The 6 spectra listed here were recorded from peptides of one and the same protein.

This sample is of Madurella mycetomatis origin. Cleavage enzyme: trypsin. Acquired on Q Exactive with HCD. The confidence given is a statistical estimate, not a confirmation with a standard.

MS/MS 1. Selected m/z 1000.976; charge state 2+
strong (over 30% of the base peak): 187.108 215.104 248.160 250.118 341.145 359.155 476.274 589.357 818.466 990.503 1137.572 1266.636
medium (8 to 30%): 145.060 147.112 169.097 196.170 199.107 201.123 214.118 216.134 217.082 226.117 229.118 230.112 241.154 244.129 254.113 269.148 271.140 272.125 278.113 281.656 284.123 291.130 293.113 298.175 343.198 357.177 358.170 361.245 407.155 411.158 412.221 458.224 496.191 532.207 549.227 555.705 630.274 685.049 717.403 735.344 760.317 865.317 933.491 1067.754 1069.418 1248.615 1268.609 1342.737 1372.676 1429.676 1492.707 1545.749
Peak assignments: internal SG = 145.060, y1+ = 147.112, a2+ = 187.108, internal LD-CO = 201.123, internal VN = 214.118, b2+ = 215.104, internal DT = 217.082, internal VSG-H2O = 226.117, internal LD = 229.118, internal TQ = 230.112, internal VSG = 244.129, y2+ = 248.160, internal NY-CO = 250.118, internal GVN = 271.140, internal NY = 278.113, b3-H2O+ = 284.123, internal YE = 293.113, b4-H2O+ = 341.145, internal TQL = 343.198, internal QLD = 357.177, internal SGVN = 358.170, b4+ = 359.155, y3+ = 361.245, internal NYE = 407.155, b5+ = 458.224, y4+ = 476.274, y5+ = 589.357, y6+ = 717.403, b7+ = 735.344, y7+ = 818.466, y8+ = 933.491, y9+ = 990.503, y10+ = 1137.572, y11-H2O+ = 1248.615, y11+ = 1266.636, y12+ = 1429.676
What it could be:
1. DVSGVNYEFGDTQLDLTK: 0.99

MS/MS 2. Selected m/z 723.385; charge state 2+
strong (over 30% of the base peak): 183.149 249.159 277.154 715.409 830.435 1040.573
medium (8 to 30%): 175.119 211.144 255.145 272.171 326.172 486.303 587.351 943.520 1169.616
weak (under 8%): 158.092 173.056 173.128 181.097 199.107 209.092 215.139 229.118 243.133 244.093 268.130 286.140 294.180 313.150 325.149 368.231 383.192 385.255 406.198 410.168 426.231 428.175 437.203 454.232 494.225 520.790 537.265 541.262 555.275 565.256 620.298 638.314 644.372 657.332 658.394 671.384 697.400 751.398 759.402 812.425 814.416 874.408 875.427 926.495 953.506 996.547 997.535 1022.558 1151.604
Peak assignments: y1-NH3+ = 158.092, internal DG = 173.056, y1+ = 175.119, internal PI-CO = 183.149, internal PI = 211.144, internal TL = 215.139, internal ID = 229.118, internal LE = 243.133, internal DGA = 244.093, a2+ = 249.159, y2-NH3+ = 255.145, y2+ = 272.171, b2+ = 277.154, internal IDG = 286.140, internal PID = 326.172, y3-NH3+ = 368.231, internal PIDG = 383.192, y3+ = 385.255, b3+ = 406.198, internal PIDGA = 454.232, y4+ = 486.303, y10++ = 520.790, internal PIDGAT = 555.275, y5+ = 587.351, y6+ = 658.394, y7-H2O+ = 697.400, y7+ = 715.409, y8-H2O+ = 812.425, y8+ = 830.435, y9-NH3+ = 926.495, y9+ = 943.520, y10-H2O+ = 1022.558, y10+ = 1040.573, y11-H2O+ = 1151.604, y11+ = 1169.616
What it could be:
1. YLEPIDGATTLPR: 0.99

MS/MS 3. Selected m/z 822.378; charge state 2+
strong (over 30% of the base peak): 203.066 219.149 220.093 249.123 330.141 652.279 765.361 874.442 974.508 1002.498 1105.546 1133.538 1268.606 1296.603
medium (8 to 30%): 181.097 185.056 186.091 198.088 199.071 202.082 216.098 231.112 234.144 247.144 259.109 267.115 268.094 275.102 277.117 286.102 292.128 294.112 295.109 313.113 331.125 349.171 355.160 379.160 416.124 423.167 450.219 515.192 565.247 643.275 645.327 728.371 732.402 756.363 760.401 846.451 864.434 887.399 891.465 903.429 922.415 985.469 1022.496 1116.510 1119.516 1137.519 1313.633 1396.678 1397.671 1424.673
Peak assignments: y2-H2O+ = 202.082, y2-NH3+ = 203.066, a2+ = 219.149, y2+ = 220.093, b2+ = 247.144, y3-H2O+ = 330.141, y3-NH3+ = 331.125, internal YQS = 379.160, internal QMY = 423.167, a6+ = 732.402, b6+ = 760.401, a7+ = 846.451, b7+ = 874.442, a8+ = 974.508, b8-NH3+ = 985.469, b8+ = 1002.498, a9+ = 1105.546, b9-NH3+ = 1116.510, b9+ = 1133.538, a10+ = 1268.606, b10+ = 1296.603, b11+ = 1424.673
What it could be:
1. VFIDRENQMYQSN: 0.99

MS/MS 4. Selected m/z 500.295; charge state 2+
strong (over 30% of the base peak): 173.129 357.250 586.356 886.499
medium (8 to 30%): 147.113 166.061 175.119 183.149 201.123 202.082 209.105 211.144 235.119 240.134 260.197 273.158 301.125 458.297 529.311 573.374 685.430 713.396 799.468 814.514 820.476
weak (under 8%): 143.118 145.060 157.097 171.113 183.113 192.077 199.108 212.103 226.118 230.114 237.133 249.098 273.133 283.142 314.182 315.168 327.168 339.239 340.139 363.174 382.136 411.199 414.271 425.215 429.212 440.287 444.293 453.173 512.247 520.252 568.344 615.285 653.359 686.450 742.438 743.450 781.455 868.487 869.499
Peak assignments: internal SG = 145.060, y1+ = 147.113, internal GV = 157.097, internal TP-CO = 171.113, a2+ = 173.129, b2-H2O+ = 183.113, internal PL-CO = 183.149, internal TP = 199.108, b2+ = 201.123, internal SGG = 202.082, internal PL = 211.144, internal GAT-H2O = 212.103, internal GAT = 230.114, b3-H2O+ = 240.134, y2+ = 260.197, b4+ = 315.168, internal GATP = 327.168, y3-H2O+ = 339.239, y3+ = 357.250, y4-H2O+ = 440.287, y4+ = 458.297, y6-H2O+ = 568.344, y6+ = 586.356, y7+ = 685.430, y9-H2O+ = 781.455, y9+ = 799.468, y10-H2O+ = 868.487, y10+ = 886.499
What it could be:
1. ISGGVGATPLK: 0.99

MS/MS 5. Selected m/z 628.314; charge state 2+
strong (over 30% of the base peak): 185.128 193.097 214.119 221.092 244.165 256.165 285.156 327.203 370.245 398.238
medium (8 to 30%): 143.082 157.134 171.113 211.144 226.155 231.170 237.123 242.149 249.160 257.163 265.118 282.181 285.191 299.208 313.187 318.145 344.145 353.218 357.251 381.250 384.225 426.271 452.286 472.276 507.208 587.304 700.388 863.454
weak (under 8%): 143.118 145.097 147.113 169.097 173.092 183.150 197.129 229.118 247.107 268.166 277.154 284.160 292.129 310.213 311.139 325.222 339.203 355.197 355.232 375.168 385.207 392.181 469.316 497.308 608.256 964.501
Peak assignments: y1+ = 147.113, a2+ = 193.097, b2+ = 221.092, y2-H2O+ = 226.155, y2+ = 244.165, b3+ = 292.129, internal IDD = 344.145, y3+ = 357.251, b4-H2O+ = 375.168, internal YID = 392.181, y4+ = 472.276, internal YIDD = 507.208, y5+ = 587.304, y6+ = 700.388, y7+ = 863.454, y8+ = 964.501
What it could be:
1. GYATYIDDLPK: 0.99

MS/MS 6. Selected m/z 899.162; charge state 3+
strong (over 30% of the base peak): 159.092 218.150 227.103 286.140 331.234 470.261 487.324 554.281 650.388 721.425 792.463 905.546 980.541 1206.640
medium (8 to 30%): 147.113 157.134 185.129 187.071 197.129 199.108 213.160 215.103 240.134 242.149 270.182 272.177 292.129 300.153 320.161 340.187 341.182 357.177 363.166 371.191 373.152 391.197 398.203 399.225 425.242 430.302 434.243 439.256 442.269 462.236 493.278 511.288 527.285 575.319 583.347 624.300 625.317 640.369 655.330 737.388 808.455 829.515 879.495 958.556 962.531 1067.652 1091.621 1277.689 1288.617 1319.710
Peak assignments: y1+ = 147.113, a2+ = 157.134, imm. W = 159.092, b2+ = 185.129, internal GE = 187.071, internal TP = 199.108, internal VL = 213.160, internal VD = 215.103, y2+ = 218.150, internal PE = 227.103, internal PAA = 240.134, b3+ = 242.149, internal VLG = 270.182, internal GEV = 286.140, internal AYG = 292.129, internal YGV = 320.161, y3+ = 331.234, internal PEI = 340.187, internal PAAT = 341.182, internal AAYG = 363.166, b4+ = 371.191, internal DAW = 373.152, internal AYGV = 391.197, internal IGEV = 399.225, y4+ = 430.302, internal PEIV = 439.256, a5+ = 442.269, b5+ = 470.261, y5+ = 487.324, internal PEIVD = 554.281, b6+ = 583.347, internal PEIVDA = 625.317, b7+ = 640.369, y6+ = 650.388, y7+ = 721.425, y8+ = 792.463, b9+ = 808.455, b10+ = 879.495, y9+ = 905.546, b11-H2O+ = 962.531, b11+ = 980.541, y10+ = 1091.621, b13+ = 1206.640, y12+ = 1277.689, b14+ = 1319.710
What it could be:
1. AIGEVLGPAATPEIVDAWIAAYGVLAK: 0.99

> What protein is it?
nitric oxide dioxygenase (MMYC01_207155, A0A175W1X2).

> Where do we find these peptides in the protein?
GYATYIDDLPK (66-76), AIGEVLGPAATPEIVDAWIAAYGVLAK (108-134), VFIDRENQMYQSN (135-147), YLEPIDGATTLPR (174-186), ISGGVGATPLK (281-291), DVSGVNYEFGDTQLDLTK (353-370).

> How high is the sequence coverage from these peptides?
The protein has 426 residues and they cover 93 of them (22%).